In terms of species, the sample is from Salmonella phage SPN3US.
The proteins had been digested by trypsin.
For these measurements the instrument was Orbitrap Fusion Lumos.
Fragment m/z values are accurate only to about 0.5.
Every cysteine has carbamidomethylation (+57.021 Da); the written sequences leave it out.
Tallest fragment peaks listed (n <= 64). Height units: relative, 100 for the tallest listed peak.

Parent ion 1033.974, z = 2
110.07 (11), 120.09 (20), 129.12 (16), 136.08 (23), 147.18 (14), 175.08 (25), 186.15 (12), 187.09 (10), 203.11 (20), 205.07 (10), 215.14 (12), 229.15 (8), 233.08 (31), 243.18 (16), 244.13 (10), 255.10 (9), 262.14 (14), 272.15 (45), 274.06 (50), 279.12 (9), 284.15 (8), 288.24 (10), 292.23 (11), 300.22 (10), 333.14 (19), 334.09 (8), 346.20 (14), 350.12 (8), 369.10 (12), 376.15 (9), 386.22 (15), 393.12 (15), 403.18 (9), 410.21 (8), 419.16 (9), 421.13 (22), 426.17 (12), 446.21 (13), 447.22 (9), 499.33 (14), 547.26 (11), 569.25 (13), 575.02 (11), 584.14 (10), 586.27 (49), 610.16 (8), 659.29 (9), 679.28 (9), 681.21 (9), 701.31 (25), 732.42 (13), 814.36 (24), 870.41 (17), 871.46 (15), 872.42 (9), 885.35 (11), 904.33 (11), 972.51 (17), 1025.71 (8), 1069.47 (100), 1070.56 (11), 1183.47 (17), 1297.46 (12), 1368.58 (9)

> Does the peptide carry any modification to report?
None.

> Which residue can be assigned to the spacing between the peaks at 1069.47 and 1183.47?
Peak-to-peak difference 114.00; matches asparagine (N), residue mass 114.04.

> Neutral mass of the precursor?
Computed: 2065.933 Da. Method: (m/z − 1.00728) × 2.

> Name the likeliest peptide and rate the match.
SDAFYDANNPSALDSLNPR
Probability: 0.99
Also possible: none

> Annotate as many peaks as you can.
F immonium	120.09
Y immonium	136.08
y1 or a2	175.08
b2	203.11
y2-NH3	255.10
y2	272.15
b3	274.06
y3	386.22
a4	393.12
b4-H2O	403.18
b4	421.13
y4	499.33
y5-NH3	569.25
b5	584.14
y5	586.27
b6-H2O	681.21
y6	701.31
y7	814.36
y8	885.35
y9	972.51
y10	1069.47
y10 13C	1070.56
y11	1183.47
y13	1368.58

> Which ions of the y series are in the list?
y2, y3, y4, y5, y6, y7, y8, y9, y10, y11 and y13.

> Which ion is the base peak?
You are looking at y10 at m/z 1069.47, which corresponds to the last 10 residues (PSALDSLNPR), charge 1+.